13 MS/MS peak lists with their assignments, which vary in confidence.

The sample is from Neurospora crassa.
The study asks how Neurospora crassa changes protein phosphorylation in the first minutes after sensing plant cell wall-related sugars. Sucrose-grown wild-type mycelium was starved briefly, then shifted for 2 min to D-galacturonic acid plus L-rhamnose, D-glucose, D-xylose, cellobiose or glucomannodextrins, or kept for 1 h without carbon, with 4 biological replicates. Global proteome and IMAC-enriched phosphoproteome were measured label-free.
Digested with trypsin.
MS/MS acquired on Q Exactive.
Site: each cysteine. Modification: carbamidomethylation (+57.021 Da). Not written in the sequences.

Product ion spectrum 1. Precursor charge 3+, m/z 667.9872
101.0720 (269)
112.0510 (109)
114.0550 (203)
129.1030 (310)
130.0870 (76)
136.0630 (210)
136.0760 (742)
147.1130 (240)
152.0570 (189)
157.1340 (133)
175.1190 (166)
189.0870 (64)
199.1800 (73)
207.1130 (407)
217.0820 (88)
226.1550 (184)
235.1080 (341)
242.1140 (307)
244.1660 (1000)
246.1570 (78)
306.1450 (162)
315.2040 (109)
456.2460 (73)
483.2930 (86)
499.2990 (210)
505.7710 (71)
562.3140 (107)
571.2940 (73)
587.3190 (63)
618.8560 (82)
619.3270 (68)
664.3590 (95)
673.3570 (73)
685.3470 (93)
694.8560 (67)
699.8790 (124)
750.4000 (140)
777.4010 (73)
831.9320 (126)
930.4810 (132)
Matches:
1. (+42.01)-AQYTASTGSSLRAS(+79.97)PNLR | 0.60
2. (+42.01)-AQYTAS(+79.97)TGSSLRASPNLR | 0.10
3. (+42.01)-AQYTASTGSS(+79.97)LRASPNLR | 0.05
4. (+42.01)-AQYTASTGS(+79.97)SLRASPNLR | 0.05
Localization is not certain.
Identified fragments, assuming the first:
101.0720 → immonium Q
114.0550 → b1
136.0760 → immonium Y
175.1190 → y1
242.1140 → b2
499.2990 → y4
664.3590 → y13-H3PO4++
699.8790 → y14-H3PO4++
750.4000 → y15-H3PO4++
831.9320 → y16-H3PO4++

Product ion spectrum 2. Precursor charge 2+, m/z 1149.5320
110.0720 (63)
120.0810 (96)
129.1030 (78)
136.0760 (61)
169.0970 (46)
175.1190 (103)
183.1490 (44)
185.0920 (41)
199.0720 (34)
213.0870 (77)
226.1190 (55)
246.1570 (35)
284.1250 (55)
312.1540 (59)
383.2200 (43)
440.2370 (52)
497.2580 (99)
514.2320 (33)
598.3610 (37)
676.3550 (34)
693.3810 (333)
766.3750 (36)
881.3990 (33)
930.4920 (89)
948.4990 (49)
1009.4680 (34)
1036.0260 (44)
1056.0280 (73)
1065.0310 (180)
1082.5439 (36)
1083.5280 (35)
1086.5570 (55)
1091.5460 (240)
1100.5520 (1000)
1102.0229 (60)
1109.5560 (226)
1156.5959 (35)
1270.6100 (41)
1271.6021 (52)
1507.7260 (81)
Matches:
1. ESVSFYNTVSRPAS(+79.97)PVGGHRA | 0.75
2. ESVSFYNTVS(+79.97)RPASPVGGHRA | 0.05
Localization is not certain.
Identified fragments, assuming the first:
110.0720 → immonium H
120.0810 → immonium F
136.0760 → immonium Y
169.0970 → int PA
199.0720 → b2-H2O
246.1570 → y2
383.2200 → y3
440.2370 → y4
497.2580 → y5
676.3550 → y7-NH3
693.3810 → y7
930.4920 → y10-H3PO4
1009.4680 → b9-H2O
1036.0260 → y20-H3PO4++
1056.0280 → b20-H3PO4++
1100.5520 → parent-H3PO4++
1270.6100 → b11
1271.6021 → y12
1507.7260 → b14-H3PO4

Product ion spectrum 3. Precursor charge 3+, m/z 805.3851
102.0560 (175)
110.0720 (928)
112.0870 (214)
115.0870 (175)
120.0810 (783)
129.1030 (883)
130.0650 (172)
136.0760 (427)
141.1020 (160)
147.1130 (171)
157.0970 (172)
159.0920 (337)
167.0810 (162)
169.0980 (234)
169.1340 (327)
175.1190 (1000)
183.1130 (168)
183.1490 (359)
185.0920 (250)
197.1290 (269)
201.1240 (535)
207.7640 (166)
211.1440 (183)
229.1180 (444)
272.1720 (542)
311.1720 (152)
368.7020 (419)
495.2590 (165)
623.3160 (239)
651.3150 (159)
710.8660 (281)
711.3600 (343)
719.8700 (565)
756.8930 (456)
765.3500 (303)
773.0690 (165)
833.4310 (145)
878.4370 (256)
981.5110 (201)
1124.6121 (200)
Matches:
1. LDLDGHNLPPSPAPSS(+79.97)PHNGRR | 0.55
2. LDLDGHNLPPSPAPS(+79.97)SPHNGRR | 0.20
3. LDLDGHNLPPS(+79.97)PAPSSPHNGRR | 0.10
Localization is not certain.
Identified fragments, assuming the first:
110.0720 → immonium H
112.0870 → immonium R-NH3
175.1190 → y1
201.1240 → a2
229.1180 → b2
368.7020 → y6++
495.2590 → y9-H3PO4++
623.3160 → a6
651.3150 → b6
719.8700 → y14-H3PO4++
765.3500 → b7
833.4310 → y16-H3PO4++
878.4370 → b8

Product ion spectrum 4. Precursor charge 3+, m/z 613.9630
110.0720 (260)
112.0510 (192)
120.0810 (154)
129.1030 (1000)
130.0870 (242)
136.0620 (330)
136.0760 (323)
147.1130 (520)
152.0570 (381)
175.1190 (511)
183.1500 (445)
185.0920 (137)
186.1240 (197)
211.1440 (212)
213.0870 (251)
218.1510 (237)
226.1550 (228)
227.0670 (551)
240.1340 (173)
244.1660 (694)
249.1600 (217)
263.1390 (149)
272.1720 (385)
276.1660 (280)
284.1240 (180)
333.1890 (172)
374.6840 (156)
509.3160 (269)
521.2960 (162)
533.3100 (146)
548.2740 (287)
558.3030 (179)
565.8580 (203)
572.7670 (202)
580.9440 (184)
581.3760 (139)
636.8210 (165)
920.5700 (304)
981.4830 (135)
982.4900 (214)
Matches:
1. IPDAISGSS(+79.97)PTNVSSVTK | 0.30
2. IPDAISGS(+79.97)SPTNVSSVTK | 0.15
3. IPDAIS(+79.97)GSSPTNVSSVTK | 0.05
4. IPDAISGSSPT(+79.97)NVSSVTK | 0.05
Localization is not certain.
Identified fragments, assuming the first:
129.1030 → y1-H2O
130.0870 → y1-NH3
147.1130 → y1
183.1500 → a2
211.1440 → b2
521.2960 → y5

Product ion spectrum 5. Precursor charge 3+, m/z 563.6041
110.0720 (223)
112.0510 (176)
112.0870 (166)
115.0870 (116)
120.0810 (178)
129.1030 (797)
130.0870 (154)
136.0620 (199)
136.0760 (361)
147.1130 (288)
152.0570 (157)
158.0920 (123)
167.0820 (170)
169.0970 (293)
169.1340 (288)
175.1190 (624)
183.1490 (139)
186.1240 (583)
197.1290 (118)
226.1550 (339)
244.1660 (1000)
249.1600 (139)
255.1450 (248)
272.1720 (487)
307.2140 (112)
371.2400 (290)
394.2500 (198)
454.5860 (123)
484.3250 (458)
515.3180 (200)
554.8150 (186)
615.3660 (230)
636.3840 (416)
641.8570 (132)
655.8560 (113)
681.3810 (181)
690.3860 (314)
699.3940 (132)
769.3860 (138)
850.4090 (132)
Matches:
1. LPS(+79.97)RKSS(+79.97)GTMIVPR | 0.25
2. LPS(+79.97)RKS(+79.97)SGTMIVPR | 0.25
3. LPSRKS(+79.97)S(+79.97)GTMIVPR | 0.25
4. LPSRKS(+79.97)SGT(+79.97)MIVPR | 0.05
Localization is not certain.
Identified fragments, assuming the first:
112.0870 → immonium R-NH3
158.0920 → y1-NH3
175.1190 → y1
183.1490 → a2
186.1240 → y3++
255.1450 → y2-NH3
272.1720 → y2
371.2400 → y3
484.3250 → y4
615.3660 → y5

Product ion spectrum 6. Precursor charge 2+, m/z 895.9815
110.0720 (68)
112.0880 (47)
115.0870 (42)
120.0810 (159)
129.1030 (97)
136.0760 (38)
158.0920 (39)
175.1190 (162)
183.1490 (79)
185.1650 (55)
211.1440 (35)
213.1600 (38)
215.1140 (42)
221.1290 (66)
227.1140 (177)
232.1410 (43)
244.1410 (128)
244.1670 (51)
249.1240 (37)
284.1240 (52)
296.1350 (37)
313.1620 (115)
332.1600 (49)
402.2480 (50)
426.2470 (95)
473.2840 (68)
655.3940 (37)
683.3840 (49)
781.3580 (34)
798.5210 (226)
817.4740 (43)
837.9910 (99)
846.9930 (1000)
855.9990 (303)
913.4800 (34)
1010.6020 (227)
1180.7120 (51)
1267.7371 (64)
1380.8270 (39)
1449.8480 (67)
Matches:
1. SRS(+79.97)LSGLPDILVAGIGR | 0.98
Monoisotopic mass: 1789.9451 Da
Intensity explained: 71%
Order taken from the database: S1-R2, G6-L7, P8-D9, I10-V12, G14-I15
Identified fragments:
112.0880 → immonium R-NH3
158.0920 → y1-NH3
175.1190 → y1
183.1490 → int LP-CO
185.1650 → int LV-CO
211.1440 → int LP
213.1600 → int LV
215.1140 → y2-NH3
227.1140 → b2-NH3
232.1410 → y2
244.1410 → b2
313.1620 → b3-H3PO4
402.2480 → y4
426.2470 → b4-H3PO4
473.2840 → y5
683.3840 → b7-H3PO4
781.3580 → b7
798.5210 → y8
846.9930 → parent-H3PO4++
1010.6020 → y10
1180.7120 → y12
1267.7371 → y13
1380.8270 → y14
1449.8480 → y15-H3PO4

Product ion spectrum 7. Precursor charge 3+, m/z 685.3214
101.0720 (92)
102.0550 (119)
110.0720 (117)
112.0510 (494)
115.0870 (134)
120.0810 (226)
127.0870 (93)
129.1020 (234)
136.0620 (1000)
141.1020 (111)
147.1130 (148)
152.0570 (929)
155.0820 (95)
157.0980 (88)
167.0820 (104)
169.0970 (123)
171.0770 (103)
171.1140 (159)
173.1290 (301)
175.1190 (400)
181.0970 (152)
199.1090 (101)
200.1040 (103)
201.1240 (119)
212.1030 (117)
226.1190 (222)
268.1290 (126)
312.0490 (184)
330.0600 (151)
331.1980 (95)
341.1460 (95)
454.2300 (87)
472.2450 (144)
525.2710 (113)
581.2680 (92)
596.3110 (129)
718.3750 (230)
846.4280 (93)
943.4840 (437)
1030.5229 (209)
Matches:
1. TS(+79.97)TSIAANPTSPQTEEAIR | 0.55
2. TSTS(+79.97)IAANPTSPQTEEAIR | 0.15
3. TST(+79.97)SIAANPTSPQTEEAIR | 0.10
4. T(+79.97)STSIAANPTSPQTEEAIR | 0.05
Localization is not certain.
Identified fragments, assuming the first:
101.0720 → immonium Q
102.0550 → immonium E
171.0770 → b2-H3PO4
175.1190 → y1
472.2450 → y8++
718.3750 → y6
846.4280 → y7
943.4840 → y8
1030.5229 → y9

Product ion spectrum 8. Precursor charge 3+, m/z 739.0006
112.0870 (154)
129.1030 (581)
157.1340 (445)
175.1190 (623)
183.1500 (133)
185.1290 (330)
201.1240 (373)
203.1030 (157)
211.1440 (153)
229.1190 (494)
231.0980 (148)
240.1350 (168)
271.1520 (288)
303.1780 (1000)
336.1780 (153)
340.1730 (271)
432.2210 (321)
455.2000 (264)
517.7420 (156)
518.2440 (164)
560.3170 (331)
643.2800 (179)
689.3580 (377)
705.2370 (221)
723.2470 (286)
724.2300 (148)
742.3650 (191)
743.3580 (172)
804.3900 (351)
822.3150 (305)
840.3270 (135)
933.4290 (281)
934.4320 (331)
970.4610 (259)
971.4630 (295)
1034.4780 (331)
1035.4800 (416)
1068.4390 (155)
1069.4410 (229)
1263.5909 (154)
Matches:
1. RNS(+79.97)DTSVLDLTEDEKEQR | 0.98
Monoisotopic mass: 2213.9801 Da
Intensity explained: 76%
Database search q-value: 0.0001
Order taken from the database: R1-N2, S3-V7, L8-D9
Identified fragments:
112.0870 → immonium R-NH3
175.1190 → y1
201.1240 → int LD-CO
203.1030 → int TE-CO
229.1190 → int LD
231.0980 → int TE
271.1520 → b2
303.1780 → y2
336.1780 → y5-H2O++
340.1730 → b3-H3PO4
432.2210 → y3
455.2000 → b4-H3PO4
517.7420 → y8++
518.2440 → y8++ isotope
560.3170 → y4
643.2800 → b6-H3PO4
689.3580 → y5
723.2470 → b6-H2O
724.2300 → b6-NH3
804.3900 → y6
822.3150 → b7-H2O
840.3270 → b7
933.4290 → y7
934.4320 → y7 isotope
970.4610 → b9-H3PO4
971.4630 → b9-H3PO4 isotope
1034.4780 → y8
1035.4800 → y8 isotope
1068.4390 → b9

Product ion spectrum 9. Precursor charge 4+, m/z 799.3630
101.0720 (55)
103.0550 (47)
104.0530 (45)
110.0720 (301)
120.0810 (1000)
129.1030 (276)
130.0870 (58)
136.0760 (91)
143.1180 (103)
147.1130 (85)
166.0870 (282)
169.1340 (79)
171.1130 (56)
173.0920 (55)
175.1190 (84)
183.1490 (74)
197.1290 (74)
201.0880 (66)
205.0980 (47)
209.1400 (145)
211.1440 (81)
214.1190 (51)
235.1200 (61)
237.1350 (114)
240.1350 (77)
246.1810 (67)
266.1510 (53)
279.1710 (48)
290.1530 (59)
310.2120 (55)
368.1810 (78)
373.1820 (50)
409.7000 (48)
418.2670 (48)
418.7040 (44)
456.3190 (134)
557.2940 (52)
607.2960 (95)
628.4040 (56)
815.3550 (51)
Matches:
1. SREPHQTYGS(+79.97)LSTFHGTGAFGTS(+79.97)PISALK | 0.15
2. SREPHQT(+79.97)YGSLSTFHGTGAFGTS(+79.97)PISALK | 0.15
3. SREPHQTYGSLS(+79.97)TFHGTGAFGTS(+79.97)PISALK | 0.15
4. SREPHQTYGSLST(+79.97)FHGTGAFGTS(+79.97)PISALK | 0.05
Localization is not certain.
Identified fragments, assuming the first:
101.0720 → immonium Q
110.0720 → immonium H
120.0810 → immonium F
129.1030 → y1-H2O
130.0870 → y1-NH3
136.0760 → immonium Y
147.1130 → y1
183.1490 → int PI-CO
205.0980 → int FG
211.1440 → int PI
235.1200 → int PH
368.1810 → b6++
373.1820 → b3
409.7000 → b7-H2O++
418.2670 → y4
418.7040 → b7++
607.2960 → b5
628.4040 → y6

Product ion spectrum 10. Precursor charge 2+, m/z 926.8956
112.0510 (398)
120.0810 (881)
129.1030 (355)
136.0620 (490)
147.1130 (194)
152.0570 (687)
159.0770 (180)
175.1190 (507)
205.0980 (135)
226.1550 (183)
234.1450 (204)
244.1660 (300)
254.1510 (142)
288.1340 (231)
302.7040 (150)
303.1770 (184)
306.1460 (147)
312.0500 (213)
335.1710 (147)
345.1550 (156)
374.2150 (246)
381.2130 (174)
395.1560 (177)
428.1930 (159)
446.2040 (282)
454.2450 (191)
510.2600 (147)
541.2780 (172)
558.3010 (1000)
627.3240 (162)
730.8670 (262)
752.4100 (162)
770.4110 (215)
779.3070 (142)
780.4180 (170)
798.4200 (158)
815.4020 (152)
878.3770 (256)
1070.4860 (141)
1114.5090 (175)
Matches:
1. TGFGTLSEM(+15.99)STS(+79.97)PSAQR | 0.95
Monoisotopic mass: 1851.7710 Da
Intensity explained: 43%
Order taken from the database: T1-G2, G4-S12, P13-S14
Identified fragments:
120.0810 → immonium F
159.0770 → b2
175.1190 → y1
205.0980 → int GF
288.1340 → b3-H2O
303.1770 → y2
306.1460 → b3
345.1550 → b4-H2O
374.2150 → y3
446.2040 → b5-H2O
541.2780 → y5-NH3
558.3010 → y5
627.3240 → y6-H3PO4
815.4020 → y8-H3PO4

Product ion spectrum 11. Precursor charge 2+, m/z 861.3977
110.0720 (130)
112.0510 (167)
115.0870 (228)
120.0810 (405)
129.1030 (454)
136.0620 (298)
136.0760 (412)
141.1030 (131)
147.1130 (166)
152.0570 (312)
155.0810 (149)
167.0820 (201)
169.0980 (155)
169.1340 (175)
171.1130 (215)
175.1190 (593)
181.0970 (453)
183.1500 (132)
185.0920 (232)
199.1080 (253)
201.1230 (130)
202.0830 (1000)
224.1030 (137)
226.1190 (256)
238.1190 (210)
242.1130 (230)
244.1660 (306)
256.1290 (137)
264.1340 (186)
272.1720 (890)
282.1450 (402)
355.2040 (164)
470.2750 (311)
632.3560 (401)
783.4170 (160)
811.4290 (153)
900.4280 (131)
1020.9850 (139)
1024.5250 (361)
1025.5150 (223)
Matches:
1. SNVPTTPGSPFS(+79.97)PTPR | 0.70
2. SNVPTTPGS(+79.97)PFSPTPR | 0.10
3. SNVPTTPGSPFSPT(+79.97)PR | 0.10
Localization is not certain.
Identified fragments, assuming the first:
120.0810 → immonium F
175.1190 → y1
202.0830 → b2
224.1030 → int PGS-H2O
238.1190 → int TPG-H2O
242.1130 → int PGS
256.1290 → int TPG
272.1720 → y2
355.2040 → y3-H2O
470.2750 → y4
783.4170 → y7-H3PO4
1024.5250 → y10-H3PO4

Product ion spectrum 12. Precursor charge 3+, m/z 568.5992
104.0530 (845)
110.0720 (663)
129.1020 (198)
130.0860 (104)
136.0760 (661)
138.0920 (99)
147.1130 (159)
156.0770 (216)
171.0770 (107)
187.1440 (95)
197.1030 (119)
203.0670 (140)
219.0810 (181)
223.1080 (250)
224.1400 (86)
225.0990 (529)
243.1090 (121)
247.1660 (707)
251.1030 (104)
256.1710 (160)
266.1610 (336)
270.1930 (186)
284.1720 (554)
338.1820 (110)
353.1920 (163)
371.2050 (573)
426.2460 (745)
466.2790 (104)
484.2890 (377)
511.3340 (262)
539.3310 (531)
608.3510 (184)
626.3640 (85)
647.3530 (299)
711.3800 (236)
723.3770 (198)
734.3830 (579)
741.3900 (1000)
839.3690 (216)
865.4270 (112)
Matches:
1. RISS(+79.97)ISDMSYLSHK | 0.55
2. RIS(+79.97)SISDMSYLSHK | 0.40
Localization is not certain.
Identified fragments, assuming the first:
104.0530 → immonium M
110.0720 → immonium H
129.1020 → y1-H2O
130.0860 → y1-NH3
136.0760 → immonium Y
147.1130 → y1
197.1030 → int SH-CO
203.0670 → int SD
219.0810 → int MS
223.1080 → int SY-CO
225.0990 → int SH
251.1030 → int SY
266.1610 → y2-H2O
270.1930 → b2
284.1720 → y2
338.1820 → int LSH
353.1920 → y3-H2O
371.2050 → y3
426.2460 → b4-H3PO4
466.2790 → y4-H2O
484.2890 → y4
539.3310 → b5-H3PO4
626.3640 → b6-H3PO4
647.3530 → y5
734.3830 → y6
741.3900 → b7-H3PO4
839.3690 → b7
865.4270 → y7

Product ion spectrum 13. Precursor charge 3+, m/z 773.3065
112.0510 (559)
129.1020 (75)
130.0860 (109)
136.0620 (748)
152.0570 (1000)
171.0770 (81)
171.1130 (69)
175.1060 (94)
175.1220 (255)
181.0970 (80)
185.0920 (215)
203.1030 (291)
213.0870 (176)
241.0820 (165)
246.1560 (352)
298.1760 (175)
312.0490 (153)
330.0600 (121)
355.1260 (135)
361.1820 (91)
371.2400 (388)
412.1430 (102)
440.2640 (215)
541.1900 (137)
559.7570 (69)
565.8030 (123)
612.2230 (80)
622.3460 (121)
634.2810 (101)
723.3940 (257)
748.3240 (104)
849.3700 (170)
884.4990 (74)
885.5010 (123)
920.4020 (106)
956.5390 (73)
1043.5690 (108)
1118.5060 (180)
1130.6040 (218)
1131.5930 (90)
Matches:
1. (+42.01)-S(+79.97)ENGEANTSTSPTATNSADDAR | 0.98
Monoisotopic mass: 2316.8979 Da
Intensity explained: 27%
Order taken from the database: S1-S11, P12-T13, S17-D19
Identified fragments:
175.1220 → y1
181.0970 → y3++
241.0820 → b2-H3PO4
246.1560 → y2
355.1260 → b3-H3PO4
361.1820 → y3
412.1430 → b4-H3PO4
541.1900 → b5-H3PO4
559.7570 → y11++
612.2230 → b6-H3PO4
634.2810 → y6
748.3240 → y7
849.3700 → y8
920.4020 → y9
1118.5060 → y11